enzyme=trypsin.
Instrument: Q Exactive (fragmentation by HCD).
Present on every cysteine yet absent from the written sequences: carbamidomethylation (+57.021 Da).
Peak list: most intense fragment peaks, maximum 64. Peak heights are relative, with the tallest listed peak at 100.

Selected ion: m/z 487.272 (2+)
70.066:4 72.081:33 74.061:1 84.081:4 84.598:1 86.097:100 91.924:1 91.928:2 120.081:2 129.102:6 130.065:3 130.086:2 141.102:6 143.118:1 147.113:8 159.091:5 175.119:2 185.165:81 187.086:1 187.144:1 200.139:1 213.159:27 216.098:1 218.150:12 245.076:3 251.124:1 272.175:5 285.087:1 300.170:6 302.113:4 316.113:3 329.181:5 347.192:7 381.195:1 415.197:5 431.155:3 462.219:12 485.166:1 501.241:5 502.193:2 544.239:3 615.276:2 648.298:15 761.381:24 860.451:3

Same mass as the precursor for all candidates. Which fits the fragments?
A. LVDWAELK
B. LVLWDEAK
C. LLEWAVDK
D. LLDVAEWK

LVLWDEAK, labeled B.

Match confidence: confident, 99%
Ion assignments:
imm. V: 72.08
imm. K-NH3: 84.08
imm. L/I: 86.10
y1-H2O: 129.10
y1-NH3: 130.09
y1: 147.11
imm. W: 159.09
a2: 185.17
y2-H2O: 200.14
b2: 213.16
y2: 218.15
internal DE: 245.08
internal LW-CO: 272.18
internal LW: 300.17
internal WD: 302.11
internal DEA: 316.11
y3-H2O: 329.18
y3: 347.19
y6^2: 381.20
internal LWD: 415.20
internal WDE: 431.16
y4: 462.22
internal WDEA: 502.19
internal LWDE: 544.24
y5: 648.30
y6: 761.38
y7: 860.45